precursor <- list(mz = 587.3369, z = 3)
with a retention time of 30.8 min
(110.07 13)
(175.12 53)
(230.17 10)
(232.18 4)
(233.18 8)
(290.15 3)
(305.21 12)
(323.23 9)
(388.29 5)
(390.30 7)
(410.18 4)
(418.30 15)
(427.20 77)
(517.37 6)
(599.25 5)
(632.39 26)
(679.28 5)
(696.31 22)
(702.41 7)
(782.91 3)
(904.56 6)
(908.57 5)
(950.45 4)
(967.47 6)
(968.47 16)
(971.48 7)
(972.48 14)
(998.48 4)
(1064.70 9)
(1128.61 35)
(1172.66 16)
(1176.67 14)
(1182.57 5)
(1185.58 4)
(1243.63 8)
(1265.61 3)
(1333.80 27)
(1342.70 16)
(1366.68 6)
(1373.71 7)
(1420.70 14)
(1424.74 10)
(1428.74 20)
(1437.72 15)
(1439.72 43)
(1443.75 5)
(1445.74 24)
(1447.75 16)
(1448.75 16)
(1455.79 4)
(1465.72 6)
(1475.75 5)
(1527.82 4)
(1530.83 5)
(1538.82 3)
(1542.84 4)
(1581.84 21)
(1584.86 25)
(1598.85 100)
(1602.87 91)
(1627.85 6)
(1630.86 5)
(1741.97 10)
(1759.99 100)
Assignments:
1759.99 p
427.20 y3
175.12 y1
1128.61 y7
1333.80 b7
632.39 b3
696.31 y6
1342.70 y9
418.30 b1
110.07 imm H
305.21 intact tag
1064.70 b4
1243.63 y8
390.30 a1
702.41 DK(+304.21)PG internal
517.37 b2
599.25 y5
679.28 y6-NH3
410.18 y3-NH3
290.15 y2
Suggested sequence: (+304.21)-IVDK(+304.21)PGDHDR
How sure: firm, 99%
Mods: a TMTpro tag on the N-terminus and a TMTpro tag on K4
Formula: C64[13C]14H128N18[15N]4O23
Precursor error: +0.8 ppm
Matched intensity: 43%
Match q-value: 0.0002
Precursor neutral mass: 1758.989 Da
Order not fixed by the main ion series: G6-D7

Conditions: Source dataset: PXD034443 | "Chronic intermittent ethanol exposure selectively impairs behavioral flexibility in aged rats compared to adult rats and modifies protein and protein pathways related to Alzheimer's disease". Species sampled: Rattus norvegicus. The sample: material: hippocampus; time: aged (70 weeks old at start); tmt mix: ethanol gavage and water gavage rats; fraction: 4. Proteins were proteolysed with trypsin. Which instrument? Q Exactive HF.